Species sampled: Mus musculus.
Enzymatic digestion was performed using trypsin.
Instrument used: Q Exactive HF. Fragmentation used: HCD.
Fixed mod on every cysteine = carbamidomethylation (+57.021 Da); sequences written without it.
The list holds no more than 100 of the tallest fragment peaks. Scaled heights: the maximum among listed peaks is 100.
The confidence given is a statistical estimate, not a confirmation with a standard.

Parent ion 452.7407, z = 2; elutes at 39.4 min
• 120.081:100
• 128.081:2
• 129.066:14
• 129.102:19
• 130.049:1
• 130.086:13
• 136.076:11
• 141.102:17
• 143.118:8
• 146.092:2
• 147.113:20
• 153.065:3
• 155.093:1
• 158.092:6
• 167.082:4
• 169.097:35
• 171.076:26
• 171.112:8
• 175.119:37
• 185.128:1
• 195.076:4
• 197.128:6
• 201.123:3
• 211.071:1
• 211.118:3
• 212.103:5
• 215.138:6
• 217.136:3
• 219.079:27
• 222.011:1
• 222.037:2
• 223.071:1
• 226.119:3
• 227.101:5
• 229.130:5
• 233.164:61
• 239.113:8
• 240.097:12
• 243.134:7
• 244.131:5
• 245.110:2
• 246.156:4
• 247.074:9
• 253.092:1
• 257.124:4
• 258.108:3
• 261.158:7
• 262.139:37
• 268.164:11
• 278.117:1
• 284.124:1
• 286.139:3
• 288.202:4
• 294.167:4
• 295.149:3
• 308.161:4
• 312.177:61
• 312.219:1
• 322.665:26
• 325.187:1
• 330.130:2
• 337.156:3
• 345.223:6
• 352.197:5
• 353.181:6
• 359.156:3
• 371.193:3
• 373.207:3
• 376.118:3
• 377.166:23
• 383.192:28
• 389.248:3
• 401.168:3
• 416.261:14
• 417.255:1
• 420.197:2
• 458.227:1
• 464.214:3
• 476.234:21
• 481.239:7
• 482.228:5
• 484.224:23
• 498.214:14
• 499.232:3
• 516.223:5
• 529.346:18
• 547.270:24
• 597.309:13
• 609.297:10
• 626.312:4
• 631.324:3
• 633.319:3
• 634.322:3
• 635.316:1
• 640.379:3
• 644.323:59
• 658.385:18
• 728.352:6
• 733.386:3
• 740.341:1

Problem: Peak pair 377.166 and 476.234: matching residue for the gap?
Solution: A difference of 99.068 is observed; it matches valine (V), residue mass 99.068.

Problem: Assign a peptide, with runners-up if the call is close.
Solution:
- LFPAVDDK - 0.99

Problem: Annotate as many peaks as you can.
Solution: 120.081 immonium F, 129.102 y1-H2O, 130.086 y1-NH3, 147.113 y1, 233.164 a2, 244.131 y2-H2O, 245.110 y2-NH3, 261.158 b2, 262.139 y2, 268.164 internal-PAV, 286.139 internal-AVD, 322.665 y6^2, 330.130 internal-VDD, 359.156 y3-H2O, 377.166 y3, 383.192 internal-PAVD, 401.168 internal-AVDD, 458.227 y4-H2O, 476.234 y4, 547.270 y5, 626.312 y6-H2O, 644.323 y6
Probably co-isolated: DMELAVAR, 2+, precursor 452.73. Ions: 175.119 y1, 246.156 y2, 247.074 b2, 345.223 y3, 376.118 b3, 416.261 y4, 529.346 y5, 658.385 y6